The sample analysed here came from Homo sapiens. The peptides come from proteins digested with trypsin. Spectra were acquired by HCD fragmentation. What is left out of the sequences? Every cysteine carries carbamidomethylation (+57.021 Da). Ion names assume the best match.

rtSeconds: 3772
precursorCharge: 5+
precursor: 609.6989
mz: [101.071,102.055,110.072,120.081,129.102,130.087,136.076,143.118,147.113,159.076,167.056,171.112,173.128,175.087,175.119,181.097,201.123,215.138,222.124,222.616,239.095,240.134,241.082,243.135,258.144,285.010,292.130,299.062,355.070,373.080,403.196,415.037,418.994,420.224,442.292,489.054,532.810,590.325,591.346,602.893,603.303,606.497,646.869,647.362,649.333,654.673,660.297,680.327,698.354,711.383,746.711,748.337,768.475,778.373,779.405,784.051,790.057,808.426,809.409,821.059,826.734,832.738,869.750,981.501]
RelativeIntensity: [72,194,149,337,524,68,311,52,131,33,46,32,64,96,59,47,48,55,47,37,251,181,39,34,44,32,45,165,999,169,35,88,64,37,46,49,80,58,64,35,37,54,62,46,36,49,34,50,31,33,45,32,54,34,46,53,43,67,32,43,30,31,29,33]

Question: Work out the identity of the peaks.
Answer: {"147.11": "y1", "680.33": "y5", "808.43": "y6", "532.81": "y8^2+", "590.33": "y9^2+", "646.87": "y10^2+", "711.38": "y11^2+", "981.50": "y15^2+", "654.67": "y15^3+", "746.71": "y17^3+", "832.74": "y19^3+", "258.14": "b2", "748.34": "b11^2+", "129.10": "y1-H2O", "130.09": "y1-NH3", "240.13": "b2-H2O", "403.20": "b3-H2O", "660.30": "b5-H2O", "102.06": "a1", "420.22": "int. KYQ", "101.07": "immonium Q", "110.07": "immonium H", "120.08": "immonium F", "136.08": "immonium Y"}

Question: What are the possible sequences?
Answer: EKYQEEFEHFQQELDKKKEEFQK
P(correct): 0.99

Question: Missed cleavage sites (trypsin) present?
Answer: 4, namely after K2, K16, K17 and K18.

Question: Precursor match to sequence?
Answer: +0.6 ppm, based on a calculated m/z of 609.6985.